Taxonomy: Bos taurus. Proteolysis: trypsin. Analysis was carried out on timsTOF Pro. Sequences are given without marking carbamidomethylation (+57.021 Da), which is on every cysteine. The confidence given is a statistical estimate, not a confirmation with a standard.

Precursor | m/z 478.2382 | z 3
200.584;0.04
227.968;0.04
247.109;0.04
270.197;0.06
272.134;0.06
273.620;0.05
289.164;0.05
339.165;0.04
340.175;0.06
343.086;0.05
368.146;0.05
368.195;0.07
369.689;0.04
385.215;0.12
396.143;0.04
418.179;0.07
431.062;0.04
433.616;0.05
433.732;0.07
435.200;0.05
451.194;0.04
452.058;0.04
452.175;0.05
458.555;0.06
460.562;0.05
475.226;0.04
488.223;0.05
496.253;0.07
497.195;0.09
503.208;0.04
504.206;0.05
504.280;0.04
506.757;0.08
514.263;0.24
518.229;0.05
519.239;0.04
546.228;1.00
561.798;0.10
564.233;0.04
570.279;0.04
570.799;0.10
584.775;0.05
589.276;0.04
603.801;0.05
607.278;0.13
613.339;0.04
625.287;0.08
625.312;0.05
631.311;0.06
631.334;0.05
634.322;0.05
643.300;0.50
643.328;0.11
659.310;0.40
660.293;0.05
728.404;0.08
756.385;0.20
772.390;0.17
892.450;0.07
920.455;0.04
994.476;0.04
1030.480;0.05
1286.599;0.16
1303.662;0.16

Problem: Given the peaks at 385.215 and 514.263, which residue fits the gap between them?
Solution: Observed 129.048, residue mass 129.043, matched to glutamate (E).

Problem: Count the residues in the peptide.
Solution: 11 residues in total.

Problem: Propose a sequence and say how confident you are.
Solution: EYDRLLEEHTK
Conf.: 0.99

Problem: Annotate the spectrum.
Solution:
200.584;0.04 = n/a
227.968;0.04 = n/a
247.109;0.04 = n/a
270.197;0.06 = n/a
272.134;0.06 = int(DR)
273.620;0.05 = b4-H2O²⁺
289.164;0.05 = n/a
339.165;0.04 = b5²⁺
340.175;0.06 = n/a
343.086;0.05 = n/a
368.146;0.05 = n/a
368.195;0.07 = y3-NH3
369.689;0.04 = y6-H2O²⁺
385.215;0.12 = y3
396.143;0.04 = n/a
418.179;0.07 = n/a
431.062;0.04 = n/a
433.616;0.05 = n/a
433.732;0.07 = n/a
435.200;0.05 = int(YDR)
451.194;0.04 = n/a
452.058;0.04 = n/a
452.175;0.05 = n/a
458.555;0.06 = n/a
460.562;0.05 = n/a
475.226;0.04 = n/a
488.223;0.05 = n/a
496.253;0.07 = y4-H2O
497.195;0.09 = int(EEHT)
503.208;0.04 = n/a
504.206;0.05 = n/a
504.280;0.04 = y8-H2O²⁺
506.757;0.08 = n/a
514.263;0.24 = y4
518.229;0.05 = n/a
519.239;0.04 = n/a
546.228;1.00 = b4-H2O
561.798;0.10 = y9-H2O²⁺
564.233;0.04 = b4
570.279;0.04 = n/a
570.799;0.10 = y9²⁺
584.775;0.05 = b9-NH3²⁺
589.276;0.04 = n/a
603.801;0.05 = n/a
607.278;0.13 = n/a
613.339;0.04 = n/a
625.287;0.08 = y5-H2O
625.312;0.05 = n/a
631.311;0.06 = n/a
631.334;0.05 = n/a
634.322;0.05 = n/a
643.300;0.50 = y5
643.328;0.11 = y10-H2O²⁺
659.310;0.40 = b5-H2O
660.293;0.05 = b5-NH3
728.404;0.08 = n/a
756.385;0.20 = y6
772.390;0.17 = b6-H2O
892.450;0.07 = n/a
920.455;0.04 = n/a
994.476;0.04 = n/a
1030.480;0.05 = b8-H2O
1286.599;0.16 = b10
1303.662;0.16 = y10

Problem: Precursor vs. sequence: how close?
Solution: The m/z calculates to 478.2404, so the error is -4.6 ppm.

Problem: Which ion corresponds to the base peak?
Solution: Peak at m/z 546.228, assigned b4-H2O: the first 4 residues (EYDR), charge 1+ after loss of water.

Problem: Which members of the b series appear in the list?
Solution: b4, b5 and b10.

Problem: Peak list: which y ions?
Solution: y3, y4, y5, y6, y9 and y10.